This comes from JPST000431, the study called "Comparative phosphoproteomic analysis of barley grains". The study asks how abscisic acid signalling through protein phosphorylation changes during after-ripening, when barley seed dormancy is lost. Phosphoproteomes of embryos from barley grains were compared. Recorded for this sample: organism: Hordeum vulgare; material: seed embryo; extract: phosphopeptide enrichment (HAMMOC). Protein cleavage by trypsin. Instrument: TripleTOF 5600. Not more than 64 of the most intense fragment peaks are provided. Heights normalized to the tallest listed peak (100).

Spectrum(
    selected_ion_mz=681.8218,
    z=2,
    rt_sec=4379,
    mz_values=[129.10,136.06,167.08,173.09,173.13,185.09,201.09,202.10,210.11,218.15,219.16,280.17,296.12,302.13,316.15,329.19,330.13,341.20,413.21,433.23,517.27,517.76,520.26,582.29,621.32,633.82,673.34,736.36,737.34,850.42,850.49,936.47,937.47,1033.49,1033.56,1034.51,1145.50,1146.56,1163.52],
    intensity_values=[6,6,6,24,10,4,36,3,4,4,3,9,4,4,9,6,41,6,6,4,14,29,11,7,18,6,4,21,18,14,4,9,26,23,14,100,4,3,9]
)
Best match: AEEPSLDTSSQAK, near certain, 99%
Mods: none; Molecular formula: C55H91N15O25; Calculated monoisotopic mass: 1361.6311 Da; Error: -1.5 ppm; Explained intensity: 38%; Bond coverage: 6 of 12; Order not shown by the fragments: A1-E2, S5-L6, T8-Q11, A12-K13
Fragment ions: 129.10 is y1-H2O, 173.09 is a2, 201.09 is b2, 218.15 is y2, 302.13 is a3, 316.15 is internal-SLD, 329.19 is y3-NH3, 330.13 is b3, 413.21 is internal-PSLD, 517.27 is y10++, 621.32 is y6, 736.36 is y7, 936.47 is y9, 1145.50 is b11